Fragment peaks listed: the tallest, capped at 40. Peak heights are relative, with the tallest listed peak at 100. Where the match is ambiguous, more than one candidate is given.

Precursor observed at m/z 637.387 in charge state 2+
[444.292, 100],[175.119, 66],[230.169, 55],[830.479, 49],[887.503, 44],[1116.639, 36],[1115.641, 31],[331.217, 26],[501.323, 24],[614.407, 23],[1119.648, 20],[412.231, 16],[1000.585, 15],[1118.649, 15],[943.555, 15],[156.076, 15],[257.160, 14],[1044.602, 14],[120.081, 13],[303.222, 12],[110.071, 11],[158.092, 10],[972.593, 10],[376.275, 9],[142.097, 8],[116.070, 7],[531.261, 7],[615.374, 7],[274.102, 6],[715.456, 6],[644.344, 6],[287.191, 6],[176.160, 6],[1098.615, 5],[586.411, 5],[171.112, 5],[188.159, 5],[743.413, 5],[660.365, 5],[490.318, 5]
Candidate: (+229.16)-TLGITDGLVR (99%)
Elemental formula: C53[13C]4H101N14[15N]O17
Intensity explained: 67%
Bonds covered: 8 of 9
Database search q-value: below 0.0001
Protein match: cystathionine gamma-lyase (Cth, O97121)
Protein positions: 359-368
Protein's organism: Drosophila melanogaster
Measured neutral mass: 1272.759 Da
Fragment annotation:
mz,ion
158.092,y1-NH3
171.112,internal LG
175.119,y1
230.169,cleaved tag
257.160,y2-NH3
274.102,internal TDG
303.222,a1
331.217,b1
444.292,y4
501.323,b3
586.411,a4
614.407,b4
660.365,y6
715.456,b5
830.479,b6
887.503,b7
943.555,y9
972.593,a8
1000.585,b8

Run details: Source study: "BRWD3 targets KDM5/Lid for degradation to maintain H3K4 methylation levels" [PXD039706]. The sample comes from Drosophila melanogaster. The sample: material: embryos; time: 18-24 h after egg laying; extract: anti-HA immunoprecipitation; mixed conditions: BRWD3-HA IP and Oregon-R control IP, 3 replicates each. Enzymatic digestion was performed using trypsin. Acquired on Orbitrap Fusion with HCD.